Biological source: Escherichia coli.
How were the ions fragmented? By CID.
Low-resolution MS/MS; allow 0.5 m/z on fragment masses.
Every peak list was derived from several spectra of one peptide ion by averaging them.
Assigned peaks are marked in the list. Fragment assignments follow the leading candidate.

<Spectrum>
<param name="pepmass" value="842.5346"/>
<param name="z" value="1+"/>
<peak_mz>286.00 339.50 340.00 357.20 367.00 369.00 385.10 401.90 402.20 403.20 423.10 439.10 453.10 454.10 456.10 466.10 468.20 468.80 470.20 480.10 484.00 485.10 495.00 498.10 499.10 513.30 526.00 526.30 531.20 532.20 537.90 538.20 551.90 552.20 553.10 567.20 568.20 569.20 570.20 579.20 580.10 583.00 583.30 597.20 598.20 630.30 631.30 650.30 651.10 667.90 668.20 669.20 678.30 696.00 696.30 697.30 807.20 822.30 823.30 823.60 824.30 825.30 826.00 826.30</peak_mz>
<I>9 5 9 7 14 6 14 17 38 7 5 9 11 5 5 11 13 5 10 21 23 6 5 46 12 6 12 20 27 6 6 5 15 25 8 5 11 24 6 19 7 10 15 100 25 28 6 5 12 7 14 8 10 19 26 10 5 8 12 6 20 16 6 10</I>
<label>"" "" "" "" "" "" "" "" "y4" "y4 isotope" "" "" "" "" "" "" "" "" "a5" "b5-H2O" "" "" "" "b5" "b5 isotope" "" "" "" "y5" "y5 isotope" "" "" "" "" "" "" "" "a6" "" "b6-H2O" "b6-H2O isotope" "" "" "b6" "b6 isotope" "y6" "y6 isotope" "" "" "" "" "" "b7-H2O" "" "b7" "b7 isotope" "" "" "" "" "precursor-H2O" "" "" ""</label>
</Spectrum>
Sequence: VIVEGVVK
Match probability: 99%
Other possibilities: nothing close
PTMs: none; Formula: C39H71N9O11; Organism: Escherichia coli